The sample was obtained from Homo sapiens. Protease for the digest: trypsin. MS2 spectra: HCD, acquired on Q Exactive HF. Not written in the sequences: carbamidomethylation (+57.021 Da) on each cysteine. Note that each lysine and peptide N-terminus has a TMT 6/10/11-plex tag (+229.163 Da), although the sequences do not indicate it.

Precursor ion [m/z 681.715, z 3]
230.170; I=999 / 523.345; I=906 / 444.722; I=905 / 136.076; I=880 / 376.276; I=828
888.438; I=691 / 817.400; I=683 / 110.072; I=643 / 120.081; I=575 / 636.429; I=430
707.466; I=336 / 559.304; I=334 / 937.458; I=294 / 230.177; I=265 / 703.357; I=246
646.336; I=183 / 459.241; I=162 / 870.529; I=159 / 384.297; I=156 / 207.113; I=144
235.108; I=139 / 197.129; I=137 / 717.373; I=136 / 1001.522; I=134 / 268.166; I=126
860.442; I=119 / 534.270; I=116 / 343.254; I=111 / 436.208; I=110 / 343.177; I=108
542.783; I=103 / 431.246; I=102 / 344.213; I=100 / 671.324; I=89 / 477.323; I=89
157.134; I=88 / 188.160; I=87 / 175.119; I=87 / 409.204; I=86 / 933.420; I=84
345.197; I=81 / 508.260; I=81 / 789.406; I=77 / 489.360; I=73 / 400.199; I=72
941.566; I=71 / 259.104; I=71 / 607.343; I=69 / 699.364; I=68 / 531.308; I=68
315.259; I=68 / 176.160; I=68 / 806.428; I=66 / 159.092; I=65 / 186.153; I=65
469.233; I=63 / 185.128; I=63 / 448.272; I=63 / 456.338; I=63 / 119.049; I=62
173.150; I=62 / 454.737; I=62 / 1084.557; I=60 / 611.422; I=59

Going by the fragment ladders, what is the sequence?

Precursor at m/z 681.715 and 3+, hence neutral mass 2042.123 Da.

Series: y; read from: C-terminus; start: water plus a proton (19.018):
y1 376.276: +357.258 = K(+229.16)
y2 523.345: +147.069 = F
y3 636.429: +113.084 = L/I
y4 707.466: +71.037 = A
y5 870.529: +163.063 = Y
y6 941.566: +71.037 = A
Whole peptide (MH+) minus the last y ion: 1101.56 = an open gap

From the N-terminus, the b series, with one proton (1.007) as its origin:
b1 344.213: +343.206 = N with the terminal +229.16
b2 431.246: +87.033 = S
b3 559.304: +128.058 = Q
b4 646.336: +87.032 = S
b5 703.357: +57.021 = G
b6 817.400: +114.043 = N
b7 888.438: +71.038 = A
b8 1001.522: +113.084 = L/I

Given the precursor mass, the b ion at 1001.522 and the y ion at 941.566 break bonds that are 101.05 apart: T

Match: NSQSGNALTAYALFK, calculated mass 2042.120 Da. The masses do not tell L from I, so that choice is not read from the ladders.

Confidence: very high
Identified fragments: {"376.28": "y1", "523.35": "y2", "636.43": "y3", "707.47": "y4", "870.53": "y5", "941.57": "y6", "344.21": "b1", "431.25": "b2", "559.30": "b3", "646.34": "b4", "703.36": "b5", "817.40": "b6", "888.44": "b7", "1001.52": "b8", "1084.56": "b9-18", "531.31": "a3", "789.41": "a6", "860.44": "a7", "157.13": "internal-AL-28", "185.13": "internal-AL", "207.11": "internal-AY-28", "235.11": "internal-AY", "259.10": "internal-SGN", "120.08": "imm(F)", "136.08": "imm(Y)", "230.17": "intact tag"}